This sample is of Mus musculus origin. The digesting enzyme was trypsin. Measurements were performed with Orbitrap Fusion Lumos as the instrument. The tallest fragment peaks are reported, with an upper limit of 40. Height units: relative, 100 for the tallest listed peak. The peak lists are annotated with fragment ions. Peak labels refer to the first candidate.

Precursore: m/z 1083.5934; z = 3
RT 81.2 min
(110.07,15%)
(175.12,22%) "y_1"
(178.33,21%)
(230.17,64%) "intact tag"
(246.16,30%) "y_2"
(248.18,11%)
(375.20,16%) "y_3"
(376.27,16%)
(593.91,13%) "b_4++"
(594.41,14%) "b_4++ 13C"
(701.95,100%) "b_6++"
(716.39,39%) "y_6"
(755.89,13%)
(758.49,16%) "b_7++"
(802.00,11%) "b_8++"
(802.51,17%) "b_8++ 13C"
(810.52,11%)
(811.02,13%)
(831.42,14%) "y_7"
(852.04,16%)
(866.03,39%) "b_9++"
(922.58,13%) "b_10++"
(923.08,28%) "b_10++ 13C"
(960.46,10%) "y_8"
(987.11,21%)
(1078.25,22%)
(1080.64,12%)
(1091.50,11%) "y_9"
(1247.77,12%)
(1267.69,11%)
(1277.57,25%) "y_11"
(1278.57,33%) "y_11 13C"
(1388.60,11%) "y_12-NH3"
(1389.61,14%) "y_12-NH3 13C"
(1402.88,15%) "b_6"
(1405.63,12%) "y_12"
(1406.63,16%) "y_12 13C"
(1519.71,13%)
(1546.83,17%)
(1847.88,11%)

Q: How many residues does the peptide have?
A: 22 residues.

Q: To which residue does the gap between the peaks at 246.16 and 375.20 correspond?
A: The gap comes to 129.04. The residue that fits is glutamate (E), residue mass 129.04.

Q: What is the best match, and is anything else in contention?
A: (tmt)-K(tmt)K(tmt)LETDISQIQGEMEDIVQ(deam)EAR
Match confidence: highly likely
Alternative assignments: none in contention

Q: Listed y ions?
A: y1, y2, y3, y6, y7, y8, y9, y11 and y12.

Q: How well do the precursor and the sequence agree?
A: The mass error is +0.2 ppm, as the calculated m/z is 1083.5932.

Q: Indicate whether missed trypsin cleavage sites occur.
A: The chain stayed uncut after K1 and K2, which makes 2.